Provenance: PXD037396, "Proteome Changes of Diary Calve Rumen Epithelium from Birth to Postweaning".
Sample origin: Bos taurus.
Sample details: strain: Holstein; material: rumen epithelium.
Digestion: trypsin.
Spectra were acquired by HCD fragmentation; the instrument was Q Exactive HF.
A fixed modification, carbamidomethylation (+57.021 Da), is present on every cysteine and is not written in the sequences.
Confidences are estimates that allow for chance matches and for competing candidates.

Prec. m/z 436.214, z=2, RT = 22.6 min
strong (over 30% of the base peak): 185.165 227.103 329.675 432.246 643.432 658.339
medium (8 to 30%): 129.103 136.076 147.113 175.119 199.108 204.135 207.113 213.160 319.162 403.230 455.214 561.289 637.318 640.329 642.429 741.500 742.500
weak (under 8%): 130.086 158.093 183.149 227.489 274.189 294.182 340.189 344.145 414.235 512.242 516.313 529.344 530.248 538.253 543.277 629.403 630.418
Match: AYVDEFK (0.90)
Modifications: none | Molecular formula: C41H58N8O13 | Monoisotopic mass: 870.4123 Da | Share of listed intensity explained: 16% | Cleavages seen: 4 of 6 | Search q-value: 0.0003 | Observed mass: 870.413 Da
Peak labels:
y1	147.11
y2	294.18
y4	538.25
y5	637.32
y5^2	319.16
y1-18	129.10
y1-17	130.09
a2	207.11
imm(Y)	136.08